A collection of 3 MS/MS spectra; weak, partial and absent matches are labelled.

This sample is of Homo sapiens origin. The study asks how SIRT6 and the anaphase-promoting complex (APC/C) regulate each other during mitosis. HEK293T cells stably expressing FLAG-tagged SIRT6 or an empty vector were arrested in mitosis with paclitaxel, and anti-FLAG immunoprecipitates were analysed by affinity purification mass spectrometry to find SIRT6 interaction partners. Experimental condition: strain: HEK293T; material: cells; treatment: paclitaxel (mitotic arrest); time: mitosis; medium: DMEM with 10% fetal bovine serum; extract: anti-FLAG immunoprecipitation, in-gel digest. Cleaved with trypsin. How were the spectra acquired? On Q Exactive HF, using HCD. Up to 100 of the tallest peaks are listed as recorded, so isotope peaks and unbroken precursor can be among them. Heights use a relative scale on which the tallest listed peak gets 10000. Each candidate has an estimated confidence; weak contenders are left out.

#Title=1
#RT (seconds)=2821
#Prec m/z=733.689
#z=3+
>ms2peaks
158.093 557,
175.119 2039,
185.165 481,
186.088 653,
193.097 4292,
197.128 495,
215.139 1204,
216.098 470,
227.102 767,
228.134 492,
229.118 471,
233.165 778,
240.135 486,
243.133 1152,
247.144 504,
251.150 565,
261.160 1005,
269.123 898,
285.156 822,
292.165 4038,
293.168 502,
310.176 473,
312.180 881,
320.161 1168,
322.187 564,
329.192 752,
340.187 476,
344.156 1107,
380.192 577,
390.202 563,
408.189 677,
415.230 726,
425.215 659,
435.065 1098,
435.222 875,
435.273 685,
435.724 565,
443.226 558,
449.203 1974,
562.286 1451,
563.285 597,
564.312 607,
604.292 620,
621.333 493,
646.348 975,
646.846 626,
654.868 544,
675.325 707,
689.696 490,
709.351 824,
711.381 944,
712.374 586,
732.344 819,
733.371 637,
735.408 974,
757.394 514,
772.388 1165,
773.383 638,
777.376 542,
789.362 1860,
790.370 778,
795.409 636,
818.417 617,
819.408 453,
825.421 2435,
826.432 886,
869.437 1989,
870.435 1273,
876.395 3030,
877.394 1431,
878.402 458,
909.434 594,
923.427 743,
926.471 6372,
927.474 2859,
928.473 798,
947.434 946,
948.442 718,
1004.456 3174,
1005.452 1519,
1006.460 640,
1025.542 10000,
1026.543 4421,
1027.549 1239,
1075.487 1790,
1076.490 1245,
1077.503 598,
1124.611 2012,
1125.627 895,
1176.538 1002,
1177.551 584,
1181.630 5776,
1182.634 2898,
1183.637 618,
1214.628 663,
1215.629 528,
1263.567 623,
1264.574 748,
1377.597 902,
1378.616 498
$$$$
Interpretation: (cam)-YVELFLNSTAGASGGAYEHR - more likely than not, 70%
Matched peaks: a1 = 193.097, a2 = 292.165, y10 = 1004.456, y8 = 876.395, y1 = 175.119, b3 = 449.203, y7 = 789.362, y11 = 1075.487, y10 M+1 = 1005.452, b4 = 562.286, y8 M+1 = 877.394, y11 M+1 = 1076.490, b2 = 320.161, y12 = 1176.538, y9 = 947.434, y2 = 312.180, b5 = 709.351, y7 M+1 = 790.370, y13 M+1 = 1264.574, y9 M+1 = 948.442, y5 = 675.325, GGA internal = 186.088, y10 M+2 = 1006.460, y13 = 1263.567, b4 M+1 = 563.285, y12 M+1 = 1177.551, ELF internal = 390.202, y1-NH3 = 158.093, a2 M+1 = 293.168, GAS internal = 216.098, y8 M+2 = 878.402

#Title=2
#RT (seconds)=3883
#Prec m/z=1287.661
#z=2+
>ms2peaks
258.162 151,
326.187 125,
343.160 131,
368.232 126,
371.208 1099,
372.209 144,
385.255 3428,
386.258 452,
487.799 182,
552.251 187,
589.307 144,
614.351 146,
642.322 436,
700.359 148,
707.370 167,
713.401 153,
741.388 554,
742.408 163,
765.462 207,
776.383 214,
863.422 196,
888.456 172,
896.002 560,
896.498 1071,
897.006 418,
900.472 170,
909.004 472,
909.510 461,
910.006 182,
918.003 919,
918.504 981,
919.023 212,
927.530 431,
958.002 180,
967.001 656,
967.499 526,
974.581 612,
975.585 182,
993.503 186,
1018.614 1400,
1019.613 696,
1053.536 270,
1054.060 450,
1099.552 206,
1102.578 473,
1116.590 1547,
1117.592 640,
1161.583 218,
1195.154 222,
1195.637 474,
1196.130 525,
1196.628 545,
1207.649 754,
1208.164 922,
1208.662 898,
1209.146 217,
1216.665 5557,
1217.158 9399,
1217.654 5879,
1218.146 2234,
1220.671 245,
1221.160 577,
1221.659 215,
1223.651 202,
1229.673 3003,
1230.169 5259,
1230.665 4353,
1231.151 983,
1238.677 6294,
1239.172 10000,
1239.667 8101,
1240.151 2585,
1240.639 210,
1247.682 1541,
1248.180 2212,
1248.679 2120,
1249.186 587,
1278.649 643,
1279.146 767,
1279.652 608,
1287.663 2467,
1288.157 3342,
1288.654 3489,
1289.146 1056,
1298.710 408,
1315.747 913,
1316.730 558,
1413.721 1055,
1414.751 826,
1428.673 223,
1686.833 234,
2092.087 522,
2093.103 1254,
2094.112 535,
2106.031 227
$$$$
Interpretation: LAWVGDVFTATPAEPRPLTS(ph)PLR - highly likely, 90%
Share of listed intensity explained: 48% | Protein's organism: Homo sapiens | Order taken from the database: L1-W3, V4-D6, T9-T11, P12-E14, P15-R16, P17-T19, P21-R23
Matched peaks: precursor-H3PO4++ M+1 = 1239.172, precursor-H3PO4++ M+2 = 1239.667, precursor-H3PO4++ = 1238.677, precursor++ M+2 = 1288.654, y3 = 385.255, precursor++ M+1 = 1288.157, precursor++ = 1287.663, y9 = 1116.590, y9-H3PO4 = 1018.614, b20-H3PO4 M+1 = 2093.103, b3 = 371.208, precursor++ M+3 = 1289.146, y12 = 1413.721, y17-H3PO4++ M+1 = 918.504, y17-H3PO4++ = 918.003, y12-H3PO4 = 1315.747, precursor-H2O++ M+1 = 1279.146, y9-H3PO4 M+1 = 1019.613, y17++ = 967.001, precursor-H2O++ = 1278.649, y9 M+1 = 1117.592, precursor-H2O++ M+2 = 1279.652, b7 = 741.388, b20-H3PO4 M+2 = 2094.112, y17++ M+1 = 967.499, b20-H3PO4 = 2092.087, y20++ = 1102.578, y3 M+1 = 386.258, b6 = 642.322, y15 = 1686.833, b11 = 1161.583, y7-H3PO4 = 765.462, y9-NH3 = 1099.552, y7 = 863.422, y4 = 552.251, y17-H2O++ = 958.002, b8 = 888.456, y12++ = 707.370, a7 = 713.401, b3 M+1 = 372.209, y3-NH3 = 368.232

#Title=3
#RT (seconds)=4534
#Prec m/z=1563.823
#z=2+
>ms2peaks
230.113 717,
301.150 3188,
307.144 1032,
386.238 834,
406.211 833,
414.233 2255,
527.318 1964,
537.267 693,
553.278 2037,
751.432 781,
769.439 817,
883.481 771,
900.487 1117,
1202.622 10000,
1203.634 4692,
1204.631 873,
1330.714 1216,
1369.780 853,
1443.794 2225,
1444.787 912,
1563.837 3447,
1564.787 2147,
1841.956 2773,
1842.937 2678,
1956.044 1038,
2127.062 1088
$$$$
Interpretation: TQAILLEMVGDLPDADIKPPENVLFVC(cam)K picked at isotope +1 - almost certain, 99%
Share of listed intensity explained: 79% | Protein's organism: Homo sapiens | Order taken from the database: T1-Q2, L6-E7, G10-L12, P13-D16, P19-L24, C27-K28
Matched peaks: y10 = 1202.622, y10 M+1 = 1203.634, b3 = 301.150, y16 = 1841.956, b4 = 414.233, y12 = 1443.794, y4 = 553.278, b5 = 527.318, y11 = 1330.714, b8 = 900.487, y19 = 2127.062, y2 = 307.144, y12 M+1 = 1444.787, y10 M+2 = 1204.631, a4 = 386.238, y3 = 406.211, b7 = 769.439, b7-H2O = 751.432, b2 = 230.113, PPENV internal = 537.267